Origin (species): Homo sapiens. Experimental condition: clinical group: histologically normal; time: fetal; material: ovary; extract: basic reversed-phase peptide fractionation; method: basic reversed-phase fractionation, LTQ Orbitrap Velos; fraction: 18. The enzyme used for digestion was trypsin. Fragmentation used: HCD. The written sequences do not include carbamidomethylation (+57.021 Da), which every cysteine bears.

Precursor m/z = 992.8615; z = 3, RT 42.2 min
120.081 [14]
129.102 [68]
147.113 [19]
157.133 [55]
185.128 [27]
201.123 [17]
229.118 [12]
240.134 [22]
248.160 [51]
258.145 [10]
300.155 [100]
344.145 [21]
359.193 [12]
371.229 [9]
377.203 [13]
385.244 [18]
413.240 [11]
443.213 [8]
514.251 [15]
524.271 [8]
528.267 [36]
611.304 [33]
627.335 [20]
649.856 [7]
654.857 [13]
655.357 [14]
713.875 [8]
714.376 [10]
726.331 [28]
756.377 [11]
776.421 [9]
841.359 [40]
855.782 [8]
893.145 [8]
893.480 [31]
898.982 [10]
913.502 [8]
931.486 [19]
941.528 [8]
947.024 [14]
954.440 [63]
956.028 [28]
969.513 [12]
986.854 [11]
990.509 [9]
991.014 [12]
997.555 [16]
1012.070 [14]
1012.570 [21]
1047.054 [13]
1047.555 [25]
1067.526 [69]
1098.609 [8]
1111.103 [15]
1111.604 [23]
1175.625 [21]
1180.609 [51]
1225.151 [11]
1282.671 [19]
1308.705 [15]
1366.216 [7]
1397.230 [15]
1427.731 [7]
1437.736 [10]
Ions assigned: 147.113 [y1], 248.160 [y2], 377.203 [y3], 524.271 [y4], 611.304 [y5], 726.331 [y6], 841.359 [y7], 954.440 [y8], 1067.526 [y9], 1180.609 [y10], 1308.705 [y11], 654.857 [y11 2+], 1437.736 [y12], 990.509 [y17 2+], 1047.054 [y18 2+], 1111.103 [y19 2+], 1175.625 [y20 2+], 1225.151 [y21 2+], 1282.671 [y22 2+], 893.145 [y23 3+], 931.486 [y24 3+], 185.128 [b2], 300.155 [b3], 413.240 [b4], 528.267 [b5], 627.335 [b6], 756.377 [b7], 997.555 [b9], 1098.609 [b10], 713.875 [b13 2+], 898.982 [b16 2+], 1012.070 [b18 2+], 129.102 [y1-H2O], 359.193 [y3-H2O], 157.133 [a2], 385.244 [a4], 986.854 [prec-H2O 3+], 201.123 [int LD-CO], 229.118 [int LD], 240.134 [int EK-H2O], 258.145 [int EK], 344.145 [int DID], 371.229 [int EKL], 443.213 [int DIDV], 120.081 [immonium F], 655.357 [y11 2+ M+1], 714.376 [b13 2+ M+1], 991.014 [y17 2+ M+1], 1012.570 [b18 2+ M+1], 1047.555 [y18 2+ M+1], 1111.604 [y19 2+ M+1]
Top candidate: ALDIDVEKLTQAELEKLLLDDSFETK
Confidence in the match: confident
Modifications: none
Molecular formula: C132H218N30O47
Theoretical neutral mass: 2975.5591 Da
Precursor error: +1.2 ppm
Backbone bonds with an ion: 22 of 25
Source protein: Phosphatidylinositol 4-phosphate 3-kinase C2 domain-containing subunit alpha (PIK3C2A, O00443)
Protein positions: 87-112
Species: Homo sapiens
Precursor neutral mass: 2975.563 Da